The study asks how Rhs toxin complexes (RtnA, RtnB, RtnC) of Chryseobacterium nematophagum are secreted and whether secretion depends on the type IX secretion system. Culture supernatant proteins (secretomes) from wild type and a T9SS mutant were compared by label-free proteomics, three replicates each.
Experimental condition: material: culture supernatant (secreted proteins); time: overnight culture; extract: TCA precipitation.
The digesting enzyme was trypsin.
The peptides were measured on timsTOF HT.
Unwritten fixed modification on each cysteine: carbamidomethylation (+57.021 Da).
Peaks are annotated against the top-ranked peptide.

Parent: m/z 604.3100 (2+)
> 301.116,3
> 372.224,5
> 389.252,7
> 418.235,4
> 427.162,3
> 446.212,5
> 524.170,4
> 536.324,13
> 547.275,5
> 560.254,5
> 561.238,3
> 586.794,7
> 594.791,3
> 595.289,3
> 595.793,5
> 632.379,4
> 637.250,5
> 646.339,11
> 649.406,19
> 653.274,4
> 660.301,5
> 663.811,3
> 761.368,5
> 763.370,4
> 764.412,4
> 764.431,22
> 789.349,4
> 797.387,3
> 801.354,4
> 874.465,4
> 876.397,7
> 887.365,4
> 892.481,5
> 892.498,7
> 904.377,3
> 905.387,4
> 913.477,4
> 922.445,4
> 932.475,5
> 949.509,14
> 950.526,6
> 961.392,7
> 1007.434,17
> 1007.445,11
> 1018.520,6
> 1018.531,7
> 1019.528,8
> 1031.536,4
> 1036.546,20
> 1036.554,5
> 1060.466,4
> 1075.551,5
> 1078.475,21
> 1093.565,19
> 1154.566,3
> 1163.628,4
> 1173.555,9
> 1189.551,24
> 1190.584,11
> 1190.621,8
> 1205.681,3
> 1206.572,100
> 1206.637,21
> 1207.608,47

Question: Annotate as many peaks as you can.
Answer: 301.116 (internal GQD); 372.224 (y_3-NH3); 389.252 (y_3); 427.162 (b_5-NH3); 536.324 (y_4); 547.275 (y_10++); 595.793 (prec-NH3++); 632.379 (y_5-NH3); 649.406 (y_5); 764.431 (y_6); 801.354 (b_8-H2O); 874.465 (y_7-H2O); 892.481 (y_7); 932.475 (y_8-NH3); 949.509 (y_8); 1018.531 (y_9-H2O); 1019.528 (y_9-NH3); 1036.546 (y_9); 1075.551 (y_10-H2O); 1093.565 (y_10); 1207.608 (prec)

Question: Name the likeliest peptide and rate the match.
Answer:
  NGSGQDLFNKK (prob. 99%)
Probably co-isolated: KAMDDVEDGVK (2+), giving 561.238 (b_5); 646.339 (y_6); 660.301 (b_6); 761.368 (y_7); 789.349 (b_7); 876.397 (y_8); 904.377 (b_8); 961.392 (b_9); 1007.434 (y_9); 1060.466 (b_10); 1078.475 (y_10)